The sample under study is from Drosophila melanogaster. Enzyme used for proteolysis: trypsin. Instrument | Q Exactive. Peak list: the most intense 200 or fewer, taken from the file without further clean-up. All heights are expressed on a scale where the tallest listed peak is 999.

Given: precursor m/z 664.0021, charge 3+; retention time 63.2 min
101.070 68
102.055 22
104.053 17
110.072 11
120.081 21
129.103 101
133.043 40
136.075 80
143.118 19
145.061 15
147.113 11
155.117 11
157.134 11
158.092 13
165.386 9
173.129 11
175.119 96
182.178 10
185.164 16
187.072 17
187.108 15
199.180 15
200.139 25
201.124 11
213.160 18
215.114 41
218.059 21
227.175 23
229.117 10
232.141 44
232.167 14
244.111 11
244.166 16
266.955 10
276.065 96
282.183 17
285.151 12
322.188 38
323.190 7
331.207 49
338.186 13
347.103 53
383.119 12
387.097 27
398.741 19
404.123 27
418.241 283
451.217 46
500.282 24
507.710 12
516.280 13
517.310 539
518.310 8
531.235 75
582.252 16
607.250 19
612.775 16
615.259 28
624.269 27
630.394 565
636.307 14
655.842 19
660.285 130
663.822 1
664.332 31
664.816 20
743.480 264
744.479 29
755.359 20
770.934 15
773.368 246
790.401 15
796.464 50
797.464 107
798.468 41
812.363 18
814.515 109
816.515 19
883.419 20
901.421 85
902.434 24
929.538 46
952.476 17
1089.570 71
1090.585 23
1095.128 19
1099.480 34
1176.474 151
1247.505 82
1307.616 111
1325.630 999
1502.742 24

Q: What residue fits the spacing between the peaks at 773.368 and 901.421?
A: The two peaks differ by 128.053; this matches glutamine (Q), residue mass 128.059.

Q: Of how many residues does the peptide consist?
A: It contains 18 residues.

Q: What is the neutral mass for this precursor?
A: Evaluating 3 × (m/z − 1.00728) gives 1988.984 Da.

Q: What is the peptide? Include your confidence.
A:
1) SGEKEEIQC[+57.0215]DALLVSVGR - 99%

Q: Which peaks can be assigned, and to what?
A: y1 175.119, y2 232.141, y3 331.207, y4 418.241, y5 517.310, y6 630.394, y7 743.480, y8 814.515, y9 929.538, y10 1089.570, b2 145.061, b5 531.235, b6 660.285, b7 773.368, b8 901.421, b8++ 451.217, b10 1176.474, b11 1247.505, b11++ 624.269, y1-NH3 158.092, y2-NH3 215.114, y5-NH3 500.282, b7-H2O 755.359, b8-H2O 883.419, b11-H2O++ 615.259, internal-LV-CO 185.164, internal-GE 187.072, internal-VS 187.108, internal-LL-CO 199.180, internal-LV 213.160, internal-LL 227.175, internal-C[+57.0215]D 276.065, internal-C[+57.0215]DA 347.103, internal-QC[+57.0215]D 404.123, Imm-Q 101.070, Imm-E 102.055, Imm-C(cam) 133.043, y5 13C 518.310, y7 13C 744.479

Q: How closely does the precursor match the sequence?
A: The expected m/z is 664.0018, making the error +0.4 ppm.

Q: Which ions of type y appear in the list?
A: y1, y2, y3, y4, y5, y6, y7, y8, y9 and y10.

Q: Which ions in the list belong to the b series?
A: b2, b5, b6, b7, b8, b10 and b11.